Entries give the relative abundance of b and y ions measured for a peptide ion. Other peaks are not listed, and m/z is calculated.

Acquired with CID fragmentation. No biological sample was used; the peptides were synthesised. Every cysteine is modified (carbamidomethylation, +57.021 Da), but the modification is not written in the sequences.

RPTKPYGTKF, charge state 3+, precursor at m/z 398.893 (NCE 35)
356.687 | 999 y6++
515.296 | 900 b9++
483.304 | 571 b4
166.086 | 274 y1
452.250 | 198 y4
372.214 | 176 b6++
254.161 | 165 b2
290.682 | 154 b5++
615.314 | 132 y5
519.785 | 99 y9++
712.366 | 88 y6
451.248 | 77 b8++
355.209 | 55 b3
294.181 | 33 y2
420.734 | 22 y7++
800.441 | 22 b7
901.489 | 22 b8
743.420 | 11 b6

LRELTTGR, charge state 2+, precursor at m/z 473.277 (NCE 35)
676.362 | 999 y6
547.320 | 500 y5
434.236 | 380 y4
771.436 | 370 b7
399.235 | 280 b3
175.119 | 200 y1
270.192 | 200 b2
416.735 | 200 y7++
714.414 | 160 b6
512.319 | 150 b4
613.367 | 150 b5
333.188 | 130 y3
232.140 | 50 y2
338.685 | 40 y6++
386.222 | 40 b7++
274.164 | 20 y5++
307.187 | 10 b5++

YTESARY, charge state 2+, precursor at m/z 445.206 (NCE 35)
625.294 | 999 y5
265.118 | 484 b2
496.251 | 288 y4
182.081 | 212 y1
708.331 | 121 b6
726.342 | 121 y6
409.219 | 76 y3
354.669 | 61 b6++
394.161 | 61 b3
338.182 | 45 y2
363.674 | 30 y6++
481.193 | 30 b4
248.629 | 15 y4++

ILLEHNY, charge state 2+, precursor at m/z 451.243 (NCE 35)
675.310 | 999 y5
227.175 | 350 b2
562.226 | 100 y4
788.394 | 90 y6
394.701 | 80 y6++
433.183 | 70 y3
340.259 | 40 b3
338.158 | 30 y5++
606.361 | 20 b5
720.404 | 20 b6
182.081 | 10 y1
296.124 | 10 y2

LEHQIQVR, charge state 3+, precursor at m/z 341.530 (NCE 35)
455.249 | 999 y7++
402.246 | 770 y3
390.727 | 540 y6++
274.187 | 486 y2
311.171 | 162 b5++
375.201 | 162 b6++
380.193 | 122 b3
508.251 | 108 b4
175.119 | 95 y1
243.134 | 95 b2
254.629 | 95 b4++
258.169 | 81 y4++
322.198 | 67 y5++
515.330 | 67 y4
621.336 | 54 b5
201.627 | 40 y3++
643.389 | 40 y5
190.600 | 13 b3++

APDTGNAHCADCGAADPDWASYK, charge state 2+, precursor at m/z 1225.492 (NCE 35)
866.404 | 999 y7
1584.580 | 709 b16
1083.934 | 210 y20++
654.325 | 200 y5
1141.447 | 190 y21++
1110.427 | 170 b11
1340.558 | 140 y12
981.431 | 80 y8
1469.553 | 80 b15
1796.660 | 70 b18
764.332 | 50 b8
1052.468 | 50 y9
1686.652 | 50 y15
924.363 | 40 b9
995.400 | 40 b10
1152.439 | 40 b22++
1180.527 | 40 y11
1398.516 | 40 b14
1455.584 | 40 y13
468.245 | 30 y4
1526.622 | 30 y14
1823.711 | 30 y16
397.208 | 20 y3
627.273 | 20 b7
1123.505 | 20 y10
1189.974 | 20 y22++
1270.458 | 20 b12
1982.739 | 20 b19
556.236 | 10 b6
769.352 | 10 y6
912.359 | 10 y16++
1027.392 | 10 b20++
1033.410 | 10 y19++
1327.479 | 10 b13

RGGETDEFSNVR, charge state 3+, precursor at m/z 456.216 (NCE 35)
446.693 | 999 b8++
475.262 | 699 y4
745.311 | 450 b7
311.669 | 400 y5++
622.331 | 400 y5
373.159 | 300 b7++
616.269 | 240 b6
490.209 | 230 b9++
596.765 | 220 b11++
388.230 | 170 y3
376.190 | 130 y6++
501.242 | 120 b5
274.187 | 90 y2
400.194 | 90 b4
308.638 | 70 b6++
433.704 | 60 y7++
547.231 | 50 b10++
175.119 | 40 y1
238.135 | 40 y4++
605.770 | 30 y11++
751.373 | 30 y6
251.124 | 20 b5++
577.260 | 20 y10++
892.380 | 20 b8
484.228 | 10 y8++

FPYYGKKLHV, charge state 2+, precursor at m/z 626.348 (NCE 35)
567.808 | 999 b9++
552.814 | 819 y9++
504.287 | 450 y8++
844.504 | 310 y7
681.441 | 290 y6
1007.567 | 250 y8
408.192 | 110 b3
255.145 | 100 y2
496.324 | 100 y4
997.551 | 90 b8
245.128 | 80 b2
571.255 | 80 b4
756.372 | 80 b6
368.229 | 50 y3
422.756 | 40 y7++
884.466 | 40 b7
1104.620 | 10 y9

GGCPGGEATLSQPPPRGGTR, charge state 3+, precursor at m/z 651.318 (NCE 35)
839.437 | 999 y17++
419.238 | 130 y8++
275.081 | 90 b3
669.368 | 70 y13++
526.783 | 60 y10++
615.219 | 40 b7
633.849 | 40 y12++
762.400 | 40 y15++
790.911 | 40 y16++
483.267 | 30 y9++
733.889 | 30 y14++
1115.479 | 30 b12
583.325 | 20 y11++
486.177 | 10 b6
900.388 | 10 b10

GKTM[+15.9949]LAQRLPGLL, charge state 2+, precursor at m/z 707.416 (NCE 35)
641.869 | 999 b12++
618.328 | 989 b6
1015.572 | 849 b9
399.260 | 480 y4
678.905 | 420 y12++
668.445 | 200 y6
867.541 | 180 y8
585.327 | 170 b11++
796.504 | 120 y7
512.344 | 80 y5
556.816 | 80 b10++
902.488 | 80 b8
980.625 | 70 y9
1228.708 | 60 y11
508.289 | 50 b9++
547.291 | 40 b5
746.387 | 40 b7
1127.661 | 40 y10
614.858 | 30 y11++
245.186 | 20 y2
564.334 | 20 y10++
302.207 | 10 y3
434.207 | 10 b4
451.747 | 10 b8++
1169.646 | 10 b11

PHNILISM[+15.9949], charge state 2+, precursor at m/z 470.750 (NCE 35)
688.414 | 999 b6
253.085 | 839 y2
575.330 | 270 b5
366.169 | 210 y3
462.246 | 170 b4
775.446 | 130 b7
166.053 | 120 y1
235.119 | 80 b2
479.253 | 60 y4
349.162 | 20 b3
388.227 | 10 b7++

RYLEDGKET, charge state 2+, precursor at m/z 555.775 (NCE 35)
496.246 | 999 b8++
862.442 | 400 b7
677.325 | 380 b5
434.225 | 240 y4
734.347 | 190 b6
477.724 | 110 y8++
562.298 | 90 b4
678.294 | 90 y6
433.256 | 70 b3
431.725 | 30 b7++
549.251 | 30 y5
249.108 | 20 y2
320.172 | 20 b2
377.203 | 20 y3
954.441 | 10 y8

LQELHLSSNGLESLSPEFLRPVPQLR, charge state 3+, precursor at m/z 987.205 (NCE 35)
1113.598 | 999 y20++
1170.140 | 659 y21++
1238.669 | 509 y22++
969.544 | 360 y17++
1070.081 | 290 y19++
819.970 | 180 y14++
734.420 | 140 b6
1359.732 | 140 y24++
1026.565 | 130 y18++
621.336 | 110 b5
1295.211 | 110 y23++
821.452 | 90 b7
676.396 | 70 y11++
719.912 | 70 y12++
884.491 | 70 y15++
371.193 | 60 b3
709.436 | 60 y6
865.537 | 60 y7
941.033 | 50 y16++
1174.616 | 50 b21++
1351.784 | 50 y11
908.484 | 40 b8
978.621 | 40 y8
1022.527 | 40 b9
1192.632 | 40 b11
1224.150 | 40 b22++
1272.677 | 40 b23++
627.870 | 30 y10++
776.454 | 30 y13++
1079.548 | 30 b10
1125.689 | 30 y9
1321.675 | 30 b12
1336.706 | 30 b24++
1393.248 | 30 b25++
484.277 | 20 b4
513.314 | 20 y4
563.348 | 20 y9++
761.399 | 20 b14++
917.963 | 20 b17++
1048.039 | 20 b19++
1254.732 | 20 y10
1423.762 | 20 y25++
1521.791 | 20 b14
1608.823 | 20 b15
540.278 | 10 b10++
596.820 | 10 b11++
804.915 | 10 b15++
853.441 | 10 b16++

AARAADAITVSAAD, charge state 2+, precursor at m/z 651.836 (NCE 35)
585.317 | 999 b13++
940.521 | 929 b10
740.405 | 619 b8
563.267 | 390 y6
549.799 | 340 b12++
363.151 | 300 y4
462.219 | 260 y5
841.453 | 170 b9
1027.553 | 140 b11
1098.590 | 130 b12
514.280 | 100 b11++
470.764 | 90 b10++
627.321 | 80 b7
205.082 | 70 y2
556.284 | 60 b6
441.257 | 50 b5
276.119 | 40 y3
676.351 | 40 y7
616.318 | 30 y13++
299.183 | 20 b3
370.220 | 20 b4
421.230 | 20 b9++
580.799 | 20 y12++
747.388 | 20 y8
862.415 | 10 y9
1004.490 | 10 y11